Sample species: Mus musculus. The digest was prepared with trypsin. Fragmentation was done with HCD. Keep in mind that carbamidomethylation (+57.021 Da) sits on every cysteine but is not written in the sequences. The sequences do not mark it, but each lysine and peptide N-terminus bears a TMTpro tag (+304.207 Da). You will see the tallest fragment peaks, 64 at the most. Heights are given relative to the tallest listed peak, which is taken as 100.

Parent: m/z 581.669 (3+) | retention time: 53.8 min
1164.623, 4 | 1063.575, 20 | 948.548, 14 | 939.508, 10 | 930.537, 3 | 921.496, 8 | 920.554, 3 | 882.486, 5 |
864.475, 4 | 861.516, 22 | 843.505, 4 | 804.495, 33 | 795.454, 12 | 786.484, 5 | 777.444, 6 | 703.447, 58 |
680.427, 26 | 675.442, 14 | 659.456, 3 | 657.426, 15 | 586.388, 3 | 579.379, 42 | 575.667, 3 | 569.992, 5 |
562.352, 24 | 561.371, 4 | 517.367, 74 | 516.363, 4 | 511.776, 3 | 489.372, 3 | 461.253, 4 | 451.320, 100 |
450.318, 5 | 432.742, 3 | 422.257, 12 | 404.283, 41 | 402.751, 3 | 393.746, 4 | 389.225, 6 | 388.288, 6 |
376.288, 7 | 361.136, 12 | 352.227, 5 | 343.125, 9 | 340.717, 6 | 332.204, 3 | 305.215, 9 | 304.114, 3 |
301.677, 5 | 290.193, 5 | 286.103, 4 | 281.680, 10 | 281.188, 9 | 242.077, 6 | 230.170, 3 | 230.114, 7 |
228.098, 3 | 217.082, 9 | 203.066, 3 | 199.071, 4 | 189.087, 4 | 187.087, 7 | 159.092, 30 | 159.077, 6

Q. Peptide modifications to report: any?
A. Modifications to report: none.

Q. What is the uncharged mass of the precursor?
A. Using (m/z − 1.00728) × 3, the mass is 1741.985 Da.

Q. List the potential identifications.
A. VIWTGSDTQK - near certain, 99%

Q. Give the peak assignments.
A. 159.077 int TG, 159.092 immonium W, 189.087 int DT-CO, 199.071 int DT-H2O, 203.066 int SD, 217.082 int DT, 230.114 int TQ, 281.680 y2-NH3^2, 286.103 int SDT-H2O, 290.193 y2^2, 304.114 int SDT, 305.215 whole tag, 332.204 y3-NH3^2, 340.717 y3^2, 361.136 int TGSD, 376.288 a1, 389.225 y4-H2O^2, 404.283 b1, 432.742 y5-H2O^2, 451.320 y1, 461.253 y6-H2O^2, 489.372 a2, 511.776 y7-H2O^2, 517.367 b2, 561.371 y2-H2O, 562.352 y2-NH3, 575.667 precursor-H2O^3, 579.379 y2, 680.427 y3, 703.447 b3, 777.444 y4-H2O, 786.484 b4-H2O, 795.454 y4, 804.495 b4, 843.505 b5-H2O, 861.516 b5, 864.475 y5-H2O, 882.486 y5, 920.554 a6, 921.496 y6-H2O, 930.537 b6-H2O, 939.508 y6, 948.548 b6, 1063.575 b7, 1164.623 b8

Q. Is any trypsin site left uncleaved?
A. There are none.